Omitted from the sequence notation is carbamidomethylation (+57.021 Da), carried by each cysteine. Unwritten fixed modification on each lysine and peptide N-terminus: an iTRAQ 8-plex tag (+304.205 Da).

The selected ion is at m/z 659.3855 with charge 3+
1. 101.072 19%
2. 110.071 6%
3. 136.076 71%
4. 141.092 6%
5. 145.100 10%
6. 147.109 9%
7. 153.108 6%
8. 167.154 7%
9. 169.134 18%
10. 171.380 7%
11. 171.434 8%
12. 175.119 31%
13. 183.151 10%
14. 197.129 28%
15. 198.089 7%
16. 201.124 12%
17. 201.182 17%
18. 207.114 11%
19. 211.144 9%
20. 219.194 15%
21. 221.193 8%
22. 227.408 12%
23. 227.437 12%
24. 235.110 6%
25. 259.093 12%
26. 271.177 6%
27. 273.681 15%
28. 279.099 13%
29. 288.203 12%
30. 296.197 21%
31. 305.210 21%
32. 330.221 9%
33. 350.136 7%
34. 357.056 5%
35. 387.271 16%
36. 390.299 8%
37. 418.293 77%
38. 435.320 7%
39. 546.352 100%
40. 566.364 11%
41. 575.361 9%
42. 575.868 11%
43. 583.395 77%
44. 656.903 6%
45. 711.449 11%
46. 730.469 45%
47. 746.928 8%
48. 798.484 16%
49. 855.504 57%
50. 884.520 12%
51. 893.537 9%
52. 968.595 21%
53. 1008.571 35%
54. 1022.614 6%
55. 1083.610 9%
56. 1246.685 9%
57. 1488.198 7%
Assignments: y(1) at 175.119 | y(2) at 288.203 | y(3) at 387.271 | y(5) at 583.395 | y(6) at 711.449 | y(7) at 798.484 | y(8) at 855.504 | y(9) at 968.595 | y(10) at 1083.610 | y(11) at 1246.685 | b(1) at 418.293 | b(2) at 546.352 | b(4) at 730.469 | b(5) at 893.537 | b(6) at 1008.571 | y(2)-17 at 271.177 | y(5)-17 at 566.364 | a(1) at 390.299 | int. PV-28 at 169.134 | int. PV at 197.129 | int. YD at 279.099 | int. PVV at 296.197 | int. AYD at 350.136 | imm Q at 101.072 | imm Y at 136.076 | intact tag at 305.210
Sequences that fit:
* LQLAYDLGSQPVVLR (0.99)
Modified residues: only the fixed ones | Chemical formula: C83[13C]7H150N23[15N]O25 | Theoretical neutral mass: 1975.1409 Da | Error: -3.2 ppm | Cleavages seen: 12 of 14 | From protein: Agrin (AGRN, A0A452DTQ8) | Taxon: Capra hircus | Precursor neutral mass: 1975.135 Da | Residues whose order the peaks leave open: L3-A4, P11-V12

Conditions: Species: Capra hircus. Conditions of this sample: strain: Anhui white goat; material: ovary; itraq mix: prepubertal and pubertal ovaries. Cleaved with trypsin. Instrument = Q Exactive HF.